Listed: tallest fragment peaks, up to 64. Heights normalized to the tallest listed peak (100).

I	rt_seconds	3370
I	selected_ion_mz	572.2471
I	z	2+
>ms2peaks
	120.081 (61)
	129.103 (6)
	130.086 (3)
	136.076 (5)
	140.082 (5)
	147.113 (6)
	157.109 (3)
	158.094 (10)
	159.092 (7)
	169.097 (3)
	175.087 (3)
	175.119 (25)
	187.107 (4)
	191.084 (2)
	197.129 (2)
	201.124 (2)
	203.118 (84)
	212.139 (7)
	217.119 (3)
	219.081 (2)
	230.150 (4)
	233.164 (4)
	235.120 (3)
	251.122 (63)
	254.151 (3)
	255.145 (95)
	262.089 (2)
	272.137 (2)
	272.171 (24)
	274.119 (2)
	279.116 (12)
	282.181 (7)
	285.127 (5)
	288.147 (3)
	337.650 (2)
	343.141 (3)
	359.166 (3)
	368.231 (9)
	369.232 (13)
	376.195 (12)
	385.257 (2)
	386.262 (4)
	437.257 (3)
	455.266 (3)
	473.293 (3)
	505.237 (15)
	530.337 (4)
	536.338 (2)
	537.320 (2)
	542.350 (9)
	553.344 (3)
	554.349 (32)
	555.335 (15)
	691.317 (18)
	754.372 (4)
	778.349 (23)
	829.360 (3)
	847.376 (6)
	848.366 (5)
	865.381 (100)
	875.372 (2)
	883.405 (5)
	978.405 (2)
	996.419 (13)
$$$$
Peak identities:
| m/z | ion |
|---|---|
| 175.119 | y_1 +R |
| 376.195 | y_3 +SN |
| 505.237 | y_4 +E |
| 691.317 | y_5 +W |
| 778.349 | y_6 +S |
| 865.381 | y_7 +S |
| 996.419 | y_8 +M |
| 279.116 | b_2 +FM |
| 157.109 | y_1-H2O |
| 158.094 | y_1-NH3 |
| 272.137 | y_2-NH3 |
| 359.166 | y_3-NH3 |
| 337.650 | y_5-NH3 2+ |
| 847.376 | y_7-H2O |
| 978.405 | y_8-H2O |
| 251.122 | a_2 |
| 191.084 | int(MS-CO) |
| 219.081 | int(MS) |
| 274.119 | int(SW) |
| 120.081 | Imm-F |
| 159.092 | Imm-W |
Shortlist:
1. FMSSWESNR, 0.99
PTMs: none
Precursor mass error: -1.6 ppm
Cleavages seen: 7 of 8

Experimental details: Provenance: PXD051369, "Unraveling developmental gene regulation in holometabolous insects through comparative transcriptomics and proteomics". Species of origin: Bombyx mori. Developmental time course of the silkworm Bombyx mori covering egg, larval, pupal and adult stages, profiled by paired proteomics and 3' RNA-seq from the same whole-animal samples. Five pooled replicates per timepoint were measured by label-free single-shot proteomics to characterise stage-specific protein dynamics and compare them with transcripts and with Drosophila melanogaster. Sample details: material: whole animal; time: egg, freshly laid (white); stage: egg. The digestion used trypsin. Spectra were acquired by HCD fragmentation; the instrument was Orbitrap Exploris 480.